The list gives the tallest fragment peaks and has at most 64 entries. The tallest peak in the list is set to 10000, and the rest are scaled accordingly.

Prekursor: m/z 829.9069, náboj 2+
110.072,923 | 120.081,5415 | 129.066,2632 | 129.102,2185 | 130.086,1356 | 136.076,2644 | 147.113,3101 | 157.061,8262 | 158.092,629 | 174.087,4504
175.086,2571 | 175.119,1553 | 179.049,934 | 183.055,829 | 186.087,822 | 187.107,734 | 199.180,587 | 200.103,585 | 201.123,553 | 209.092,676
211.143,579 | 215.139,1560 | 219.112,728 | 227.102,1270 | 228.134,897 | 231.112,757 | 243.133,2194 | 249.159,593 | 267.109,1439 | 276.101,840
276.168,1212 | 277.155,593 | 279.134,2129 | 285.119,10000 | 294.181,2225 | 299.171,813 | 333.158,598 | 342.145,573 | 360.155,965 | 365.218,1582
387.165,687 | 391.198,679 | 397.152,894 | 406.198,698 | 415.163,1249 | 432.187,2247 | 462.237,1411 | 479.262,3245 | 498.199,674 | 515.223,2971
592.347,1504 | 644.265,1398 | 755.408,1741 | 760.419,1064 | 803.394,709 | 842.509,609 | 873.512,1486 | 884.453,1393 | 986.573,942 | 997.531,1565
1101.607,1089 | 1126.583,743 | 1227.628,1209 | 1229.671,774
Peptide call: [Formyl]-GAQFTELEYLNAFK (confidence 0.85); or something else (confidence 0.15)
Modified residues: formylation on the N-terminus
Calculated mass: 1657.7988 Da
Precursor error: +0.3 ppm
Bond coverage: 12 of 13
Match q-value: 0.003
Peak identities:
110.072,923 = none | 120.081,5415 = imm F | 129.066,2632 = a2 | 129.102,2185 = y1-H2O | 130.086,1356 = y1-NH3 | 136.076,2644 = imm Y | 147.113,3101 = y1 | 157.061,8262 = b2 | 158.092,629 = int(NA-CO) | 174.087,4504 = none
175.086,2571 = none | 175.119,1553 = none | 179.049,934 = none | 183.055,829 = none | 186.087,822 = int(NA) | 187.107,734 = none | 199.180,587 = none | 200.103,585 = int(AQ) | 201.123,553 = none | 209.092,676 = none
211.143,579 = none | 215.139,1560 = int(EL-CO) | 219.112,728 = int(AF) | 227.102,1270 = none | 228.134,897 = int(LN) | 231.112,757 = none | 243.133,2194 = int(EL) | 249.159,593 = none | 267.109,1439 = b3-H2O | 276.101,840 = none
276.168,1212 = none | 277.155,593 = y2-NH3 | 279.134,2129 = none | 285.119,10000 = b3 | 294.181,2225 = y2 | 299.171,813 = int(LNA) | 333.158,598 = int(NAF) | 342.145,573 = none | 360.155,965 = none | 365.218,1582 = y3
387.165,687 = none | 391.198,679 = int(YLN) | 397.152,894 = none | 406.198,698 = int(LEY) | 415.163,1249 = b4-NH3 | 432.187,2247 = b4 | 462.237,1411 = y4-NH3 | 479.262,3245 = y4 | 498.199,674 = none | 515.223,2971 = b5-H2O
592.347,1504 = y5 | 644.265,1398 = b6-H2O | 755.408,1741 = y6 | 760.419,1064 = none | 803.394,709 = none | 842.509,609 = none | 873.512,1486 = none | 884.453,1393 = y7 | 986.573,942 = none | 997.531,1565 = y8
1101.607,1089 = none | 1126.583,743 = y9 | 1227.628,1209 = y10 | 1229.671,774 = none

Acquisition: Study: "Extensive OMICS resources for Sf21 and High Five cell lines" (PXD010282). Species in the dataset: Spodoptera frugiperda and Trichoplusia ni. Sample conditions: strain: Sf21; material: cells; extract: tryptic peptides, high pH reversed-phase prefractionated; method: MaxQuant Andromeda peak list, HCD FTMS. Enzyme: trypsin. Multiply charged fragments may be listed at their singly charged m/z, since the data were charge-deconvoluted.